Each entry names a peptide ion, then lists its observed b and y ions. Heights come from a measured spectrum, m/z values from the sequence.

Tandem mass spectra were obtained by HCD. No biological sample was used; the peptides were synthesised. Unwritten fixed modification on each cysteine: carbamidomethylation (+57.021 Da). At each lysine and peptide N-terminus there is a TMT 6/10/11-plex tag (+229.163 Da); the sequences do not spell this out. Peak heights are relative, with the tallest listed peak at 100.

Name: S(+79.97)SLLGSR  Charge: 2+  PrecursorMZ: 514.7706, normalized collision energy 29
- 175.119|100 y1
- 262.151|23 y2
- 319.172|100 y3
- 397.169|71 b1
- 432.257|83 y4
- 484.201|10 b2
- 545.341|27 y5
- 597.285|52 b3
- 632.373|74 y6
- 710.369|53 b4
- 854.422|7 b6

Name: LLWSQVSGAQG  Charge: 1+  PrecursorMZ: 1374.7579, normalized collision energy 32
- 204.098|2 y2
- 343.254|37 b1
- 419.188|2 y5
- 456.338|69 b2
- 642.418|52 b3
- 646.315|2 y7
- 729.450|41 b4
- 857.508|100 b5
- 956.577|75 b6
- 1043.609|41 b7
- 1100.630|35 b8
- 1171.667|37 b9
- 1299.726|21 b10

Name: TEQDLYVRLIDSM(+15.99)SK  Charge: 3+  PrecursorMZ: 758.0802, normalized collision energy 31
- 376.276|12 y1
- 697.375|38 y4
- 703.346|50 b4
- 785.447|25 y11²⁺
- 788.433|100 b11²⁺

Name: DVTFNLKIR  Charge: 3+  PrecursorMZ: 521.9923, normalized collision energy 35
- 175.119|75 y1
- 345.197|25 b1
- 545.313|25 b3
- 610.390|50 y8²⁺
- 638.887|100 b7²⁺
- 695.429|50 b8²⁺

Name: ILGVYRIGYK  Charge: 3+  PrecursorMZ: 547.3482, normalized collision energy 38
- 270.173|3 y2²⁺
- 343.254|47 b1
- 355.226|2 y4²⁺
- 376.276|47 y1
- 433.276|4 y5²⁺
- 456.338|20 b2
- 466.300|48 b6²⁺
- 513.360|51 b3
- 514.808|5 y6²⁺
- 522.842|2 b7²⁺
- 539.339|28 y2
- 551.353|3 b8²⁺
- 564.342|3 y7²⁺
- 592.853|33 y8²⁺
- 596.361|100 y3
- 612.428|75 b4
- 632.884|6 b9²⁺
- 649.395|63 y9²⁺
- 709.445|43 y4
- 775.492|13 b5
- 865.546|1 y5
- 1028.609|3 y6
- 1127.677|2 y7
- 1184.699|1 y8

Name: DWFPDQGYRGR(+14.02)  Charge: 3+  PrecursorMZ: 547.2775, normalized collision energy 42
- 189.135|14 y1
- 201.632|1 y3²⁺
- 246.156|12 y2
- 283.164|2 y4²⁺
- 311.675|5 y5²⁺
- 345.197|85 b1
- 375.704|100 y6²⁺
- 433.217|2 y7²⁺
- 481.744|19 y8²⁺
- 531.276|64 b2
- 555.278|8 y9²⁺
- 622.342|3 y5
- 648.318|16 y10²⁺
- 678.345|38 b3
- 750.401|4 y6
- 865.427|2 y7
- 890.425|12 b5
- 962.480|6 y8

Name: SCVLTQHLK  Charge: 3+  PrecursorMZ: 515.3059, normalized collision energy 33
- 313.713|52 y3²⁺
- 376.276|100 y1
- 428.266|8 y5²⁺
- 477.233|21 b2
- 489.360|91 y2
- 528.279|14 b7²⁺
- 576.301|44 b3
- 614.358|3 y8²⁺
- 626.419|46 y3
- 689.385|33 b4
- 754.477|10 y4
- 790.433|15 b5
- 855.525|5 y5
- 918.492|23 b6

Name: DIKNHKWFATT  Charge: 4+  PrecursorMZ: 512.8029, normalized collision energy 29
- 120.066|11 y1
- 221.113|13 y2
- 292.150|1 y3
- 345.197|4 b1
- 356.219|13 b5³⁺
- 408.273|2 b3²⁺
- 458.281|32 b2
- 465.295|20 b4²⁺
- 475.304|100 b6³⁺
- 491.782|1 y6²⁺
- 533.824|7 b5²⁺
- 537.331|39 b7³⁺
- 586.354|39 b8³⁺
- 610.033|56 b9³⁺
- 643.715|15 b10³⁺

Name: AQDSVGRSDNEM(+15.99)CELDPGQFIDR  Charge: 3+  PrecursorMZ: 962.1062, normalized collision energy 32
- 175.119|18 y1
- 290.146|1 y2
- 301.207|4 b1
- 429.266|2 b2
- 472.262|2 b7²⁺
- 544.293|15 b3
- 550.298|1 y4
- 573.291|17 b9²⁺
- 630.312|2 b10²⁺
- 631.325|2 b4
- 694.834|6 b11²⁺
- 730.393|3 b5
- 787.415|1 b6
- 832.431|100 y7
- 912.888|1 b14²⁺
- 947.458|3 y8
- 969.430|2 b15²⁺
- 1026.944|35 b16²⁺
- 1060.542|2 y9
- 1145.575|2 b9
- 1171.013|2 y20²⁺
- 1189.585|1 y10
- 1349.615|1 y11
- 1355.600|2 b22²⁺

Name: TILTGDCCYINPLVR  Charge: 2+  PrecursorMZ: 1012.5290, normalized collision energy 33
- 175.119|53 y1
- 331.218|99 b1
- 444.302|87 b2
- 484.324|46 y4
- 557.386|98 b3
- 598.367|28 y5
- 658.434|37 b4
- 830.482|67 b6
- 990.513|46 b7
- 1150.543|21 b8
- 1194.576|100 y9
- 1313.607|32 b9
- 1366.624|58 y11
- 1426.691|28 b10
- 1467.672|79 y12
- 1540.734|31 b11
- 1580.756|49 y13
- 1693.840|13 y14

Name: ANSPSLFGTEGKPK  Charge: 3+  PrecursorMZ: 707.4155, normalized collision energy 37
- 301.207|26 b1
- 376.276|12 y1
- 415.250|25 b2
- 415.797|5 y3²⁺
- 444.308|36 y4²⁺
- 473.328|100 y2
- 502.282|35 b3
- 508.829|8 y5²⁺
- 559.353|8 y6²⁺
- 587.863|13 y7²⁺
- 661.398|13 y8²⁺
- 686.367|22 b5
- 717.940|5 y9²⁺
- 761.456|3 y10²⁺
- 799.451|18 b6
- 809.982|20 y11²⁺
- 824.459|17 b12²⁺
- 830.586|2 y3
- 853.498|5 y12²⁺
- 887.608|9 y4
- 910.520|4 y13²⁺
- 946.520|12 b7
- 1003.541|4 b8
- 1016.650|5 y5
- 1104.589|3 b9
- 1117.698|3 y6
- 1174.720|10 y7
- 1233.631|5 b10
- 1290.653|2 b11
- 1321.788|6 y8
- 1618.957|2 y11

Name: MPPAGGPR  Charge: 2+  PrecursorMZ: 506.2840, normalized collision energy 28
- 175.119|4 y1
- 272.172|2 y2
- 326.182|11 y7²⁺
- 361.211|82 b1
- 386.215|1 y4
- 457.252|1 y5
- 458.263|3 b2
- 554.305|6 y6
- 626.353|8 b4
- 651.357|100 y7
- 683.375|7 b5
- 740.396|16 b6
- 837.449|2 b7

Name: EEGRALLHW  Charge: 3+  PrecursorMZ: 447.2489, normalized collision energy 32
- 205.097|15 y1
- 342.156|9 y2
- 351.193|8 b4²⁺
- 359.213|6 b1
- 386.711|8 b5²⁺
- 426.746|4 y7²⁺
- 443.253|46 b6²⁺
- 455.240|1 y3
- 488.255|12 b2
- 491.267|2 y8²⁺
- 499.795|100 b7²⁺
- 545.277|2 b3
- 568.324|64 y4
- 639.361|1 y5
- 885.499|5 b6
- 998.583|10 b7